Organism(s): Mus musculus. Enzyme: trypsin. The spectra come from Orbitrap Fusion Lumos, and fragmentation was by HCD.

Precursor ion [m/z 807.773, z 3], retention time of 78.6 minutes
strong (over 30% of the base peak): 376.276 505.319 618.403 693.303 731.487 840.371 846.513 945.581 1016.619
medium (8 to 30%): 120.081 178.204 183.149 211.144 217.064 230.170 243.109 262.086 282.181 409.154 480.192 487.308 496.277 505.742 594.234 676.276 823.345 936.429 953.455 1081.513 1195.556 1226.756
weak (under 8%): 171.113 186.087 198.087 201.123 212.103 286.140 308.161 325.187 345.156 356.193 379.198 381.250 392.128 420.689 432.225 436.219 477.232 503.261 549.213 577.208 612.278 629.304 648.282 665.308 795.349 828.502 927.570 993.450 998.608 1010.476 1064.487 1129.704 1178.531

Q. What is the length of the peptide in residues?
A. Its length is 20 residues.

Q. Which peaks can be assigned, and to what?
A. 376.276 = y1 +K(+229.16), 505.319 = y2 +E, 618.403 = y3 +L, 731.487 = y4 +L, 846.513 = y5 +D, 945.581 = y6 +V, 1016.619 = y7 +A, 1129.704 = y8 +L, 1226.756 = y9 +P, 262.086 = b2 +M(+15.99)N, 409.154 = b3 +F, 480.192 = b4 +A, 594.234 = b5 +N, 693.303 = b6 +V, 840.371 = b7 +F, 953.455 = b8 +I, 1010.476 = b9 +G, 1081.513 = b10 +A, 1195.556 = b11 +N, 487.308 = y2-H2O, 828.502 = y5-H2O, 927.570 = y6-H2O, 998.608 = y7-H2O, 198.087 = b2-CH4SO, 345.156 = b3-CH4SO, 392.128 = b3-NH3, 577.208 = b5-NH3, 629.304 = b6-CH4SO, 676.276 = b6-NH3, 823.345 = b7-NH3, 936.429 = b8-NH3, 993.450 = b9-NH3, 1064.487 = b10-NH3, 1178.531 = b11-NH3, 665.308 = a6, 171.113 = internal-IG, 183.149 = internal-PL-CO, 186.087 = internal-AN, 211.144 = internal-PL, 212.103 = internal-NP, 243.109 = internal-GAN, 282.181 = internal-PLA, 286.140 = internal-AVD, 325.187 = internal-NPL, 356.193 = internal-IGAN, 381.250 = internal-PLAV, 432.225 = internal-FANV, 496.277 = internal-PLAVD, 120.081 = imm F, 230.170 = intact tag

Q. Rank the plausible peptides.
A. M(+15.99)NFANVFIGANPLAVDLLEK(+229.16), 0.99